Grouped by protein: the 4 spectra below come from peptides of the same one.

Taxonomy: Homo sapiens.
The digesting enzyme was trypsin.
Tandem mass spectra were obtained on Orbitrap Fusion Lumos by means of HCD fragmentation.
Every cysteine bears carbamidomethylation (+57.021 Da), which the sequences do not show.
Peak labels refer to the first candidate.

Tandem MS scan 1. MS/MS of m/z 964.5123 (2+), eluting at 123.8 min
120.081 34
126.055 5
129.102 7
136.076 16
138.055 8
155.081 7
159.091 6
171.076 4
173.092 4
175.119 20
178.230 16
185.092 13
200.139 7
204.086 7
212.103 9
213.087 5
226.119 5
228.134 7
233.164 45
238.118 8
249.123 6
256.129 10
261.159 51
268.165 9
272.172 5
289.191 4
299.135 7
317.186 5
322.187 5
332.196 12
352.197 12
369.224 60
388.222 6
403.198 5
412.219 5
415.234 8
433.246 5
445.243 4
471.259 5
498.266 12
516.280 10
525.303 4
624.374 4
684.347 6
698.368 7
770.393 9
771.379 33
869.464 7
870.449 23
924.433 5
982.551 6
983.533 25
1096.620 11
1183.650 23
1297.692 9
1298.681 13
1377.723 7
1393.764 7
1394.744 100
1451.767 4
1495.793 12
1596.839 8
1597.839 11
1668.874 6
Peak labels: 120.08 [immonium F], 155.08 [int. AT-H2O], 159.09 [immonium W], 173.09 [int. AT], 175.12 [y_1], 212.10 [int. PN], 233.16 [a_2], 261.16 [b_2], 272.17 [y_2], 299.14 [int. PNS], 332.20 [b_3], 352.20 [y_3-NH3], 369.22 [y_3], 412.22 [int. PNSL], 415.23 [b_4-H2O], 433.25 [b_4], 498.27 [y_4], 516.28 [b_5-H2O], 525.30 [int. PNSLL], 624.37 [int. PNSLLV], 684.35 [y_5], 771.38 [y_6], 870.45 [y_7], 983.53 [y_8], 1096.62 [y_9], 1183.65 [y_10], 1297.69 [y_11], 1377.72 [y_12-NH3], 1394.74 [y_12], 1495.79 [y_13], 1596.84 [y_14], 1597.84 [y_14 iso1]
Candidates:
  FLATTPNSLLVSWQ(+0.98)PPR - 0.99

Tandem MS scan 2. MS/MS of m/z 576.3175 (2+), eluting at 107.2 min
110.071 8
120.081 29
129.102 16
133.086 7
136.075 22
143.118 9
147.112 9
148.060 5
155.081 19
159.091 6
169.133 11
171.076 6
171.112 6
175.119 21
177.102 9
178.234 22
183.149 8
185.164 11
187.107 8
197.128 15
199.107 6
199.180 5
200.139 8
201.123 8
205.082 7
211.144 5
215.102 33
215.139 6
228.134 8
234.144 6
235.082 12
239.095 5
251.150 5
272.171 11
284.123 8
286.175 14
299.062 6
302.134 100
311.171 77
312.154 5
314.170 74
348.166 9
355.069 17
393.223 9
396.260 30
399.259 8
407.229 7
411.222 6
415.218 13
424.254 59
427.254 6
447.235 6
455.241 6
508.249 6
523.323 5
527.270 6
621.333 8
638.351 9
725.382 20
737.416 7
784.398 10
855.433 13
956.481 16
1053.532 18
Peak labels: 148.06 [y_1], 187.11 [a_2], 205.08 [y_2], 215.10 [b_2], 284.12 [y_3-H2O], 286.18 [a_3], 302.13 [y_3], 311.17 [int. PVN], 314.17 [b_3], 399.26 [a_4], 415.22 [y_4], 424.25 [int. IPVN], 427.25 [b_4], 725.38 [y_7], 737.42 [b_7]
Candidates:
  VDVIPVNLPGE - 0.99

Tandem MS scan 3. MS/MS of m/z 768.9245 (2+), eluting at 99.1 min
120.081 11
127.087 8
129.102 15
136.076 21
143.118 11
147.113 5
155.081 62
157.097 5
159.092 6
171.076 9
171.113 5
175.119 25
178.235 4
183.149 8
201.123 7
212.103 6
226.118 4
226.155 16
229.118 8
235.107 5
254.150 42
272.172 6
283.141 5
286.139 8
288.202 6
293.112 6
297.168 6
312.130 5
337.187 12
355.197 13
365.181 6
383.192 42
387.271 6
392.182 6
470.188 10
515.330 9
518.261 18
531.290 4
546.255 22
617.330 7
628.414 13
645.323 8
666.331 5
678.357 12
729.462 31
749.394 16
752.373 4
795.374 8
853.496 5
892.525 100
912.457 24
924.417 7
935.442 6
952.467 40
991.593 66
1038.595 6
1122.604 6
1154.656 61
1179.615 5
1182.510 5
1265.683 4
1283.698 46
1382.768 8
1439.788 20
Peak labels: 127.09 [a_2], 129.10 [int. GV-CO], 136.08 [immonium Y], 155.08 [b_2], 157.10 [int. GV], 175.12 [y_1], 201.12 [int. VE-CO], 226.16 [a_3], 229.12 [int. VE], 254.15 [b_3], 286.14 [int. GVE], 288.20 [y_2], 293.11 [int. EY], 355.20 [a_4], 365.18 [b_4-H2O], 383.19 [b_4], 387.27 [y_3], 392.18 [int. VEY], 515.33 [y_4], 518.26 [a_5], 546.26 [b_5], 617.33 [a_6], 628.41 [y_5], 645.32 [b_6], 729.46 [y_6], 892.53 [y_7], 991.59 [y_8], 1154.66 [y_9], 1265.68 [y_10-H2O], 1283.70 [y_10], 1382.77 [y_11], 1439.79 [y_12]
Candidates:
  PGVEYVYTIQVLR - 0.99

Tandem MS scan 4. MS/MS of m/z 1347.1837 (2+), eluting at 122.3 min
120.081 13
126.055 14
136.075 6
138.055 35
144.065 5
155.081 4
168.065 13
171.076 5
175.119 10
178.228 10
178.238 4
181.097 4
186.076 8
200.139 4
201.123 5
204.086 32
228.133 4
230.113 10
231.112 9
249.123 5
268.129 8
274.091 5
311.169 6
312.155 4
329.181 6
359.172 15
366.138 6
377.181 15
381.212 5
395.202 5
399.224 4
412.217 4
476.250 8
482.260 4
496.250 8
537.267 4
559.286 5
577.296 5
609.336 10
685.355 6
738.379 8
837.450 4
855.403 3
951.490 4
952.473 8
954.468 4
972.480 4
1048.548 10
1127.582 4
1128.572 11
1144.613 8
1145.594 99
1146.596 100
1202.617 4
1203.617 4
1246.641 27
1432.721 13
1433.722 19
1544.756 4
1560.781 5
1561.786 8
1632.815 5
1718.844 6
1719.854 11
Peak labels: 120.08 [immonium F], 136.08 [immonium Y], 175.12 [y_1], 200.14 [int. QV-CO], 201.12 [int. VT], 228.13 [int. QV], 230.11 [int. TQ], 231.11 [b_2-H2O], 249.12 [b_2], 311.17 [int. PNV], 329.18 [int. TQV], 359.17 [b_3-H2O], 377.18 [b_3], 395.20 [y_3], 399.22 [int. VTPT], 476.25 [b_4], 496.25 [y_4], 537.27 [int. PPNVQ(+0.98)], 559.29 [b_5-H2O], 577.30 [b_5], 609.34 [y_5], 738.38 [y_6], 837.45 [y_7], 951.49 [y_8], 1048.55 [y_9], 1127.58 [y_10-H2O], 1128.57 [y_10-NH3], 1145.59 [y_10], 1146.60 [y_10 iso1], 1246.64 [y_11], 1432.72 [y_12], 1433.72 [y_12 iso1], 1560.78 [y_13], 1561.79 [y_13 iso1], 1718.84 [y_15], 1719.85 [y_15 iso1]
Candidates:
  FTQVTPTSLSAQWTPPNVQ(+0.98)LTGYR - 0.98

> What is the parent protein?
Fibronectin (FN1, P02751).